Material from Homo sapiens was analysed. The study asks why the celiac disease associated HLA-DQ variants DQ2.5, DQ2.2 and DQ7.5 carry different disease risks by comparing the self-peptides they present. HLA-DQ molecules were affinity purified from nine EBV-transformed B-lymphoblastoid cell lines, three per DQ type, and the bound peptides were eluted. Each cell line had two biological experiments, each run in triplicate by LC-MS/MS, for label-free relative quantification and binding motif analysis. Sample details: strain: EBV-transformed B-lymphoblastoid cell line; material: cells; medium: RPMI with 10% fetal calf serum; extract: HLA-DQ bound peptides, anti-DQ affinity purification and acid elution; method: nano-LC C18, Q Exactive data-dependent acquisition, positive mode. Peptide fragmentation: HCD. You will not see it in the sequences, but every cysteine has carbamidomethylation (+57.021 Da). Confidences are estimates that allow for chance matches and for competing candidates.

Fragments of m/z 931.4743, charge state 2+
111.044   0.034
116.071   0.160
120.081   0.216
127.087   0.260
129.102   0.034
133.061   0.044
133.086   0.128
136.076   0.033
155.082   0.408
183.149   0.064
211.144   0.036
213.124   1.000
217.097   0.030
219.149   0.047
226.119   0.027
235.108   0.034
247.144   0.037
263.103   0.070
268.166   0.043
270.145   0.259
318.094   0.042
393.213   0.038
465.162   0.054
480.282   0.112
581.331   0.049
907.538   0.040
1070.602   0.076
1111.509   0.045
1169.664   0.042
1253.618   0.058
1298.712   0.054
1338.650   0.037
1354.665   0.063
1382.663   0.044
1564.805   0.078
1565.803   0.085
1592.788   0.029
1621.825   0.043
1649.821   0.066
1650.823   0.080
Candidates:
* FDSDVEVYRAVTPLGPP (very strong)
Mods: none | Calculated monoisotopic mass: 1860.9258 Da | Error: +4.4 ppm | Share of listed intensity explained: 87% | Bond coverage: 12 of 16 | Species: Homo sapiens
What each peak is:
111.044   0.034 = n/a
116.071   0.160 = y1
120.081   0.216 = imm. F
127.087   0.260 = int. GP-CO
129.102   0.034 = n/a
133.061   0.044 = n/a
133.086   0.128 = n/a
136.076   0.033 = imm. Y
155.082   0.408 = int. GP
183.149   0.064 = int. PL-CO
211.144   0.036 = int. PL
213.124   1.000 = y2
217.097   0.030 = n/a
219.149   0.047 = n/a
226.119   0.027 = n/a
235.108   0.034 = a2
247.144   0.037 = n/a
263.103   0.070 = b2
268.166   0.043 = int. PLG
270.145   0.259 = y3
318.094   0.042 = int. DSD
393.213   0.038 = n/a
465.162   0.054 = b4
480.282   0.112 = y5
581.331   0.049 = y6
907.538   0.040 = y9
1070.602   0.076 = y10
1111.509   0.045 = b9
1169.664   0.042 = y11
1253.618   0.058 = n/a
1298.712   0.054 = y12
1338.650   0.037 = n/a
1354.665   0.063 = a12
1382.663   0.044 = b12
1564.805   0.078 = a14
1565.803   0.085 = a14 13C
1592.788   0.029 = b14
1621.825   0.043 = a15
1649.821   0.066 = b15
1650.823   0.080 = b15 13C